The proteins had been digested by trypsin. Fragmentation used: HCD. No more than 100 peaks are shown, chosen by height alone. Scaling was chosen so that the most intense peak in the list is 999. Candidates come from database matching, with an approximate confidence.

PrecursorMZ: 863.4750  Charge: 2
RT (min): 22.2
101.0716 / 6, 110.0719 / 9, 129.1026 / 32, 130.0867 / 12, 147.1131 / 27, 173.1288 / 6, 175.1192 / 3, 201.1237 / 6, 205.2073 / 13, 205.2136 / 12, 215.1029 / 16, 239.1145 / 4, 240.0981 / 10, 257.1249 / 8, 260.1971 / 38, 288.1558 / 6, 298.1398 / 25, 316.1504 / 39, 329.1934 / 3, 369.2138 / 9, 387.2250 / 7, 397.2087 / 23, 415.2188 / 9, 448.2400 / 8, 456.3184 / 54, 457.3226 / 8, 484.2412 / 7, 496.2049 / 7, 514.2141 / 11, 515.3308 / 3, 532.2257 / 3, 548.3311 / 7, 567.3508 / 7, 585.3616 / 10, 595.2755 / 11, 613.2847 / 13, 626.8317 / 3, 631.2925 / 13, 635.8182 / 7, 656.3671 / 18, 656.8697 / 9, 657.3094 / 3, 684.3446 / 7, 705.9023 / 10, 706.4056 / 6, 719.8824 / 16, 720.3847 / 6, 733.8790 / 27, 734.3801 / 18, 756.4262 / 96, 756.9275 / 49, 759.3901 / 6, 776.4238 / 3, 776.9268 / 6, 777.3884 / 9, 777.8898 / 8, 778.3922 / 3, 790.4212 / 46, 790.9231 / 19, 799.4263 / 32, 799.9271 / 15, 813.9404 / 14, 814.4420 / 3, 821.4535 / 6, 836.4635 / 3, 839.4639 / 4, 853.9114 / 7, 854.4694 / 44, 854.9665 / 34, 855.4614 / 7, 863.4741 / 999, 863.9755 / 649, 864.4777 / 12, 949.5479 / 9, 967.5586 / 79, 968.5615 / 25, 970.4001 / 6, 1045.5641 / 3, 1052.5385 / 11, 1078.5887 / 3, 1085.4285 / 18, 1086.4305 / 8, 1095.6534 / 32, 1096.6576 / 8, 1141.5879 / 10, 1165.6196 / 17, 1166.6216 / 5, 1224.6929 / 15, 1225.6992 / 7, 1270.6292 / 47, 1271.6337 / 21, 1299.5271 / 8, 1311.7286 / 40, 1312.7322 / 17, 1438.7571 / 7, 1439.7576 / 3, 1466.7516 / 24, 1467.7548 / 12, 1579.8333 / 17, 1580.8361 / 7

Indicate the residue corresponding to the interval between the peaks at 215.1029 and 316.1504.
Gap: 101.0475 | Match: threonine (T) | Residue mass: 101.0477

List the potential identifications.
VDTVSEKPREEPVLK - near certain

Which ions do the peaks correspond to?
863.4741 = precursor(2+), 863.9755 = precursor(2+)+i, 756.4262 = y13(2+), 967.5586 = y8, 456.3184 = y4, 756.9275 = y13(2+)+i, 1270.6292 = b11, 790.4212 = b14(2+), 854.4694 = precursor-H2O(2+), 1311.7286 = y11, 316.1504 = b3, 260.1971 = y2, 854.9665 = precursor-H2O(2+)+i, 129.1026 = y1-H2O, 1095.6534 = y9, 147.1131 = y1, 733.8790 = b13(2+), 968.5615 = y8+i, 298.1398 = b3-H2O, 1466.7516 = b13, 397.2087 = b4-H2O, 1271.6337 = b11+i, 790.9231 = b14(2+)+i, 734.3801 = b13(2+)+i, 656.3671 = y11(2+), 1579.8333 = b14, 1312.7322 = y11+i, 215.1029 = b2, 1224.6929 = y10, 813.9404 = y14(2+), 613.2847 = b6-H2O, 631.2925 = b6, 130.0867 = y1-NH3, 864.4777 = precursor(2+)+2i, 1467.7548 = b13+i, 1141.5879 = b10, 585.3616 = y5, 705.9023 = y12(2+), 415.2188 = b4, 656.8697 = y11(2+)+i, 949.5479 = y8-H2O, 457.3226 = y4+i, 1096.6576 = y9+i, 387.2250 = a4, 548.3311 = y9(2+), 1225.6992 = y10+i, 1580.8361 = b14+i, 635.8182 = b11(2+), 855.4614 = precursor-H2O(2+)+2i, 567.3508 = y5-H2O, 1438.7571 = a13, 684.3446 = b12(2+), 484.2412 = b5-H2O, 201.1237 = internal TV, 173.1288 = internal TV-CO, 706.4056 = y12(2+)+i, 288.1558 = a3, 759.3901 = b7, 814.4420 = y14(2+)+i, 1439.7576 = a13+i

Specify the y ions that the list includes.
y1, y2, y4, y5, y8, y9, y10, y11, y12, y13 and y14.

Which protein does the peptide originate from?
Histone-lysine N-methyltransferase NSD3 (NSD3, Q9BZ95), residues 231 to 245.

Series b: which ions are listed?
b2, b3, b4, b6, b7, b10, b11, b12, b13 and b14.

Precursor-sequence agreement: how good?
The m/z calculates to 863.4727, so the error is +2.7 ppm.